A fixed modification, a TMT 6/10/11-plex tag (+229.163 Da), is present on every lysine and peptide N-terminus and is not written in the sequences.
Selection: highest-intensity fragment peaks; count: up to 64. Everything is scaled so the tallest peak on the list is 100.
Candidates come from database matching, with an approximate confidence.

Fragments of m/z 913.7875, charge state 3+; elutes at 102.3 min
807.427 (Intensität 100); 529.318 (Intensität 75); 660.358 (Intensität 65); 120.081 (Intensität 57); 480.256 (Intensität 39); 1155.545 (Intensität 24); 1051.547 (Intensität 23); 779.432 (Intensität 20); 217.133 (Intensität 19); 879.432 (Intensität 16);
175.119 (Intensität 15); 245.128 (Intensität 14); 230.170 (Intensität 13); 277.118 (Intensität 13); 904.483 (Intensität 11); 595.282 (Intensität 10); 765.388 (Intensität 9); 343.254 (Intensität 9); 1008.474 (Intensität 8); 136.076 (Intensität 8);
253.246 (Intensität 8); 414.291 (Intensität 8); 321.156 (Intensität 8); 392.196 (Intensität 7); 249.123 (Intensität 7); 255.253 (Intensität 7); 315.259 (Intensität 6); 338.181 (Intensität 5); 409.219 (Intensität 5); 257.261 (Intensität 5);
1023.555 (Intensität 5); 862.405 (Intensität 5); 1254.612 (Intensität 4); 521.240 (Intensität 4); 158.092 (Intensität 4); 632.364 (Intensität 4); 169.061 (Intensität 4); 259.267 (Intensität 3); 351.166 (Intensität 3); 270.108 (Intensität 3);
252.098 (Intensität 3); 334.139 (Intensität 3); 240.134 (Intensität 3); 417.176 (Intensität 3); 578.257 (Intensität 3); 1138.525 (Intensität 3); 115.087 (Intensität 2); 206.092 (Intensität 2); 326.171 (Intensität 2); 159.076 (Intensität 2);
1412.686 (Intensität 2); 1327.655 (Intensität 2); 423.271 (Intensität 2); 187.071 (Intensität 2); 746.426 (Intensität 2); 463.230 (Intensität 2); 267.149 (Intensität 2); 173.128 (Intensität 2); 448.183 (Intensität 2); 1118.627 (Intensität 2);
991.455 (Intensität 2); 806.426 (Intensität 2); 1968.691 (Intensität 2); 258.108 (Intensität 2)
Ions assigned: 175.119 [y1] | 338.181 [y2] | 409.219 [y3] | 480.256 [y4] | 595.282 [y5] | 765.388 [y7] | 879.432 [y8] | 1008.474 [y9] | 1155.545 [y10] | 1254.612 [y11] | 1412.686 [y13] | 343.254 [b1] | 414.291 [b2] | 529.318 [b3] | 660.358 [b4] | 807.427 [b5] | 904.483 [b6] | 1051.547 [b7] | 1327.655 [b9] | 158.092 [y1-NH3] | 321.156 [y2-NH3] | 392.196 [y3-NH3] | 463.230 [y4-NH3] | 578.257 [y5-NH3] | 862.405 [y8-NH3] | 991.455 [y9-NH3] | 1138.525 [y10-NH3] | 315.259 [a1] | 632.364 [a4] | 779.432 [a5] | 1023.555 [a7] | 159.076 [internal GT] | 187.071 [internal AD] | 217.133 [internal FP-CO] | 245.128 [internal FP] | 249.123 [internal FE-CO] | 258.108 [internal DAA] | 277.118 [internal FE] | 334.139 [internal FEG] | 448.183 [internal FENG] | 521.240 [internal PFFE] | 120.081 [immonium F] | 136.076 [immonium Y] | 230.170 [cleaved tag]
Hits:
- IADMFPFFEGTVFENGIDAAYR - near certain
Mods: only the fixed ones
Matched intensity: 91%
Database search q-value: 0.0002
Precursor neutral mass: 2738.341 Da

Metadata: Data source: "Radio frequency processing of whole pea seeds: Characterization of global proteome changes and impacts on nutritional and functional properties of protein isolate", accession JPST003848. This one is from Lathyrus oleraceus subsp. oleraceus. Conditions of this sample: material: seed protein isolate. Proteins were subjected to digestion with trypsin. MS/MS acquired on Q Exactive.